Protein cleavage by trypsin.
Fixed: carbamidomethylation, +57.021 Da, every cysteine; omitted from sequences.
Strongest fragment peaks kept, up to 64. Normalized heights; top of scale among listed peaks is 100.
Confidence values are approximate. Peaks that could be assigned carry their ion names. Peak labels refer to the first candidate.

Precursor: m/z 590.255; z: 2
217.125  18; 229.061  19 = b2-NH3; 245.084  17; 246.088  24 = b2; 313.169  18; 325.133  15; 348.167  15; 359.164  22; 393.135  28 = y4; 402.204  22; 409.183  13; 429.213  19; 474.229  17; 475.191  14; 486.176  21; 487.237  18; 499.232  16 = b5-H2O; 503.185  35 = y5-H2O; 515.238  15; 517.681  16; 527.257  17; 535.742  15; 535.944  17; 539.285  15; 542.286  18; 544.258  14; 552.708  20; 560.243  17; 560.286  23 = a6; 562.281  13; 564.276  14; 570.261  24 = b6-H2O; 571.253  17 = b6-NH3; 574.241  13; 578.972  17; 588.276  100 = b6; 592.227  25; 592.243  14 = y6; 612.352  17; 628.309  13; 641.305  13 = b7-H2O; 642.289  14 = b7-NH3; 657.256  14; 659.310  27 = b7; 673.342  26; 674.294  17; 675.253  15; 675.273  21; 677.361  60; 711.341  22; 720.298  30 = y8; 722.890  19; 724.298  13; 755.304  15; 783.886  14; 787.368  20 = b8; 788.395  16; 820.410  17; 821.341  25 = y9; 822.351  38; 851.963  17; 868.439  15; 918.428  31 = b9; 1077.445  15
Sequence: NMITGAAQMDGA - 0.99
Modified residues: none | Molecular formula: C46H78N14O18S2 | Calculated monoisotopic mass: 1178.5060 Da | Source protein: Elongation factor Tu (tufA, P0A6N3) | Precursor neutral mass: 1178.495 Da | Order not fixed by the main ion series: N1-M2, G5-A6, D10-A12